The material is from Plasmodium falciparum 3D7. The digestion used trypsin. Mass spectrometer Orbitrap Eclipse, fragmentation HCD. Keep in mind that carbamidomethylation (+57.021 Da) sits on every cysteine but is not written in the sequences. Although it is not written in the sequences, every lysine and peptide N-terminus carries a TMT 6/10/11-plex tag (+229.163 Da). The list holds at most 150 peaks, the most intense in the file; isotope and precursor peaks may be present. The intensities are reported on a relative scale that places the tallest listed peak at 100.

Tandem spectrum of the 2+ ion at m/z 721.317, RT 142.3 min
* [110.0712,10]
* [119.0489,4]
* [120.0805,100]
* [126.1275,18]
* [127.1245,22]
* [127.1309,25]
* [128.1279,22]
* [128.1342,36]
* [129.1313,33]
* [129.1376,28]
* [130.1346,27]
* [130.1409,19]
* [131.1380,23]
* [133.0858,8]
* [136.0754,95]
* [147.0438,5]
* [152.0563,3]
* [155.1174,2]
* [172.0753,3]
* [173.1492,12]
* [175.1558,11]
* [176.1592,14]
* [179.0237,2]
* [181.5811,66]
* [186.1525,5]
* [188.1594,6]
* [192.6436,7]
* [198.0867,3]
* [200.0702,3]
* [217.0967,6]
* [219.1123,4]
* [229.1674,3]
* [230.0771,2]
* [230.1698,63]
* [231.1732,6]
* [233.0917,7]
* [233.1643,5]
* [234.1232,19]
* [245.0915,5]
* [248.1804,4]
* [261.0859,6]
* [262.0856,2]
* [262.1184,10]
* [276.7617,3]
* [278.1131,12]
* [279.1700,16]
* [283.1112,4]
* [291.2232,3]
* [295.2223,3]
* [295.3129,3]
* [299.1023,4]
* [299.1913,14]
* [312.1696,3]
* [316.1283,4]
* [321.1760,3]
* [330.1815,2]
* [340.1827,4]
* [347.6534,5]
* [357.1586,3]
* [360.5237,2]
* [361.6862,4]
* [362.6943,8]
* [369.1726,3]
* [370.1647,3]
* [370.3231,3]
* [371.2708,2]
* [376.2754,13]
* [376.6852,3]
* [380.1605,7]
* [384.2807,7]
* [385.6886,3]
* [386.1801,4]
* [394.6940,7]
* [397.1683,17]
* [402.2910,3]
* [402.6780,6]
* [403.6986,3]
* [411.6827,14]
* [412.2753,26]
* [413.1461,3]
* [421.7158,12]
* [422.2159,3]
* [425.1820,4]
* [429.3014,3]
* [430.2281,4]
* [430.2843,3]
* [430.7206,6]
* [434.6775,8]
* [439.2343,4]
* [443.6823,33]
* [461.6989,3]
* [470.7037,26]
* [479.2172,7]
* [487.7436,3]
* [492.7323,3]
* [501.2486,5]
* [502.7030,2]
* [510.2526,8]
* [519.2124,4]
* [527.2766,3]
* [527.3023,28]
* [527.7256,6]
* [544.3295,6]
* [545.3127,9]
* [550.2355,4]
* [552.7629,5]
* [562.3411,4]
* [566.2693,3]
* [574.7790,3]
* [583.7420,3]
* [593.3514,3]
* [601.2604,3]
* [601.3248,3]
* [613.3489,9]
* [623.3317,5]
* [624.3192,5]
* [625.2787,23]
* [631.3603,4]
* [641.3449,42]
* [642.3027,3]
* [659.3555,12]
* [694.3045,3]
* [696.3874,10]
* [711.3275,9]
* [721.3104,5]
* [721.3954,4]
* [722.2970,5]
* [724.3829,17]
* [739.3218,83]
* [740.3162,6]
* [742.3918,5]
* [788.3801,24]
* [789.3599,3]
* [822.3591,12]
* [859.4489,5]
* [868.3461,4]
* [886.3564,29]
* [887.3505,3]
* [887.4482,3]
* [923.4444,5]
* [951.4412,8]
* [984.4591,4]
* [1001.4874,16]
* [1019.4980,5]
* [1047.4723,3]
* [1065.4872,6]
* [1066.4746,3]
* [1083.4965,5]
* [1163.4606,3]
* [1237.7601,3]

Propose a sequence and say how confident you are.
S[Phospho]IDNM[Oxidation]YNFL - very high

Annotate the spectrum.
120.0805 imm. F; 126.1275 reporter; 127.1245 reporter; 127.1309 reporter; 128.1279 reporter; 128.1342 reporter; 129.1313 reporter; 129.1376 reporter; 130.1346 reporter; 130.1409 reporter; 131.1380 reporter; 136.0754 imm. Y; 230.0771 internal-DN; 230.1698 tag ion; 231.1732 tag ion iso1; 234.1232 internal-NF-CO; 262.0856 internal-NM[Oxidation]; 262.1184 internal-NF; 278.1131 internal-YN; 279.1700 y2; 369.1726 a1; 397.1683 b1; 412.2753 b2-H3PO4; 425.1820 internal-YNF; 510.2526 b2; 527.3023 b3-H3PO4; 625.2787 b3; 641.3449 b4-H3PO4; 711.3275 a4; 739.3218 b4; 788.3801 b5-H3PO4; 822.3591 b5-CH4SO; 868.3461 b5-H2O; 886.3564 b5; 951.4412 b6-H3PO4; 1065.4872 b7-H3PO4; 1163.4606 b7

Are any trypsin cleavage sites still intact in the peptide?
No site was missed.

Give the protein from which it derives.
SDE2-like domain-containing protein (PF3D7_0603000, C6KSN0), residues 584 to 592.